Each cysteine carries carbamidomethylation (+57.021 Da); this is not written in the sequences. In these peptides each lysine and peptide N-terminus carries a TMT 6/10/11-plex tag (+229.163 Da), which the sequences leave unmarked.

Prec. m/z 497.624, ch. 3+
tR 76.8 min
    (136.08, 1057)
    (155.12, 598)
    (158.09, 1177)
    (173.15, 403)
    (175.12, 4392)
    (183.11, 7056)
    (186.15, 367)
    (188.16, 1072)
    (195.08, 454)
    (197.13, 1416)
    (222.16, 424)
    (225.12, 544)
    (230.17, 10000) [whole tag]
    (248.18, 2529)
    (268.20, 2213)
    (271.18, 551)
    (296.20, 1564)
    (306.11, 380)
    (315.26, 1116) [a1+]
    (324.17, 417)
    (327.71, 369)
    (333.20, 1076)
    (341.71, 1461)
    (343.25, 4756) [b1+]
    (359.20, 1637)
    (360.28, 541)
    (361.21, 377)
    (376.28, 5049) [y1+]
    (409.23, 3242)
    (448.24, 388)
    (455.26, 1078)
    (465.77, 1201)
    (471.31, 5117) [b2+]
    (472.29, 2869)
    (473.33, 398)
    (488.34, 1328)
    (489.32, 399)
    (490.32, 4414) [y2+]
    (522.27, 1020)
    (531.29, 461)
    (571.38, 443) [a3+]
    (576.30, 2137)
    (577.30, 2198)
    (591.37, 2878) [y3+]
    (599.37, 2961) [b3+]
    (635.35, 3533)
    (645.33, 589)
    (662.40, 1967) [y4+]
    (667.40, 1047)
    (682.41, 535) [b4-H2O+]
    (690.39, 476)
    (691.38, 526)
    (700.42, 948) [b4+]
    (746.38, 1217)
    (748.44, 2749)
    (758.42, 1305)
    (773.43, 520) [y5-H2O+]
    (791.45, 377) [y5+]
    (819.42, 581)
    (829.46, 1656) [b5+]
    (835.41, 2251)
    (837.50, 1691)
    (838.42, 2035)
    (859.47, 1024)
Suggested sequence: IQQTEATNK
Assignment confidence: very strong
Elemental formula: C58[13C]8H113N15[15N]2O21; Monoisotopic mass: 1489.8506 Da; Bond coverage: 8 of 8; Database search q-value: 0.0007; Protein: Myomegalin (PDE4DIP, Q5VU43); Organism: Homo sapiens; Neutral mass: 1489.850 Da; Stretches of unproven order: none

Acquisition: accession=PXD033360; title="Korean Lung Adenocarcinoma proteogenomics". Sample source (organism): Homo sapiens. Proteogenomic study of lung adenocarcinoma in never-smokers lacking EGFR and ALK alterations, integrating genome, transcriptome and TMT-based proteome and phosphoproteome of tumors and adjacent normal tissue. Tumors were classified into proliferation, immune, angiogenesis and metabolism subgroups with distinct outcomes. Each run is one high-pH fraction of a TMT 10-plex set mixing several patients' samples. Conditions of this sample: material: lung tissue; clinical group: never-smoker lung adenocarcinoma without EGFR or ALK alteration; extract: tryptic peptides, high-pH reversed-phase fraction, global proteome; fraction: 12. Protease for the digest: trypsin. Mass spectrometer: Q Exactive. Fragmentation method: HCD.